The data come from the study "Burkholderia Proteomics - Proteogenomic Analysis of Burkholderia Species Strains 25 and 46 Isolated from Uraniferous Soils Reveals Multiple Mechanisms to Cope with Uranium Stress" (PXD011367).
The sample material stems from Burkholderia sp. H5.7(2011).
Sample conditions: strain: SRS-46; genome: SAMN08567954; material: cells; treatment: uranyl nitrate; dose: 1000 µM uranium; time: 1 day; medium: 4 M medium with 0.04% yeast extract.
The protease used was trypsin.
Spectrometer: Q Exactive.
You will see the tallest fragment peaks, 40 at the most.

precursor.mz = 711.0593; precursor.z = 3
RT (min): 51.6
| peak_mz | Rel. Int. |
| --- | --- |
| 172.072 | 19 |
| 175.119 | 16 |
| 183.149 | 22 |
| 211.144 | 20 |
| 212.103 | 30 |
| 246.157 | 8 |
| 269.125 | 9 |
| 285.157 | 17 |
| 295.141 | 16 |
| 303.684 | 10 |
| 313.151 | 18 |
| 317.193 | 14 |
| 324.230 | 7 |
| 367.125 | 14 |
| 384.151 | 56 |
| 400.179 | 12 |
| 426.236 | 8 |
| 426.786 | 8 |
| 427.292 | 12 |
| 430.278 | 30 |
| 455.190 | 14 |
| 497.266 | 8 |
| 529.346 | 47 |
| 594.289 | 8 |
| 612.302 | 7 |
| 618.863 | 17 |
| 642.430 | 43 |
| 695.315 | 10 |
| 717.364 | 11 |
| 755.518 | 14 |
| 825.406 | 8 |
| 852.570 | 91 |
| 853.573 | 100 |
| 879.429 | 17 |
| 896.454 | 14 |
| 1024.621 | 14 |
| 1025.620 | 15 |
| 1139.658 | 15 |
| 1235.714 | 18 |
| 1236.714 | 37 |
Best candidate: NGLDPNTLAPNGDPLIVIAAR (likely, 70%); else NGLDPNTLAPNGDPLLVIAAR (unlikely, 30%)
Measured neutral mass: 2130.156 Da
Peak identities (best match): 175.119: y1, 246.157: y2, 317.193: y3, 430.278: y4, 529.346: y5, 642.430: y6, 755.518: y7, 852.570: y8, 426.786: y8²⁺, 1024.621: y10, 1235.714: y12, 172.072: b2, 285.157: b3, 400.179: b4, 825.406: b8, 896.454: b9, 879.429: b9-NH3, 183.149: PL-CO internal, 211.144: PL internal, 212.103: PN internal, 269.125: PNG internal, 295.141: PNT-H2O internal, 313.151: PNT internal, 324.230: PLI internal, 384.151: PNGD internal, 426.236: PNTL internal, 594.289: PNGDPL internal, 853.573: y8+i, 1025.620: y10+i